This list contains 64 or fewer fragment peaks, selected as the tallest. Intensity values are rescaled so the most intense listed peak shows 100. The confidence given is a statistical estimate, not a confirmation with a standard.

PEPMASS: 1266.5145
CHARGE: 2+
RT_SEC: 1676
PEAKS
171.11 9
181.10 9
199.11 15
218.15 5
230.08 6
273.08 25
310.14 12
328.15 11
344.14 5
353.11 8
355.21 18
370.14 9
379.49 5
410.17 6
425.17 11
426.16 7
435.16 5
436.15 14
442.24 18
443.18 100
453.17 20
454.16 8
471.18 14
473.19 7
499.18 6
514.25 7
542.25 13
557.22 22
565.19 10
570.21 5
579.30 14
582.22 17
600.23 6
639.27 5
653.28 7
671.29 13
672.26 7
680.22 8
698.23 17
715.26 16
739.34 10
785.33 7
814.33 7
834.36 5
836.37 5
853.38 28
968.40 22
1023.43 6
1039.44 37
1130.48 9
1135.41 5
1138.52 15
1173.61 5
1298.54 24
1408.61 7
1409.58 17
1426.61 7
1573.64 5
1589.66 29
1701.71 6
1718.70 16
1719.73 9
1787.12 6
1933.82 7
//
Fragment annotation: 218.15 [y2], 355.21 [y3], 442.24 [y4], 579.30 [y5], 739.34 [y6], 853.38 [y7], 968.40 [y8], 1039.44 [y9], 1138.52 [y10], 1298.54 [y11], 1426.61 [y12], 1589.66 [y13], 1718.70 [y14], 1130.48 [y19^2+], 273.08 [b2], 370.14 [b3], 471.18 [b4], 600.23 [b5], 715.26 [b6], 814.33 [b7], 1408.61 [y12-H2O], 1409.58 [y12-NH3], 353.11 [b3-NH3], 453.17 [b4-H2O], 454.16 [b4-NH3], 582.22 [b5-H2O], 698.23 [b6-NH3], 171.11 [internal VA], 181.10 [internal PT-H2O], 199.11 [internal PT], 230.08 [internal DN], 310.14 [internal PTE-H2O], 328.15 [internal PTE], 344.14 [internal EDV], 443.18 [internal PTED], 473.19 [internal EDVE], 499.18 [internal NC[Carbamidomethyl]HS], 542.25 [internal PTEDV], 671.29 [internal PTEDVE]
ID: [Carbamyl]-DNPTEDVEYQC[Carbamidomethyl]VADNC[Carbamidomethyl]HSHAK
Match confidence: 0.99
Formula: C101H150N32O41S2
Calculated mass: 2531.0078 Da
Matched intensity: 77%
Source protein: Platelet endothelial cell adhesion molecule (PECAM1, P16284)
Organism: Homo sapiens
Order not fixed by the main ion series: D1-N2, A20-K21

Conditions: The sample analysed here came from Homo sapiens. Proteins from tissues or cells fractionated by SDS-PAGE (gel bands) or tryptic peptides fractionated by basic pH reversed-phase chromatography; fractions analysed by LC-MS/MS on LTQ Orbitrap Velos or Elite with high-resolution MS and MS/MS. Peptides were generated by digestion with trypsin. Method used for fragmentation: HCD.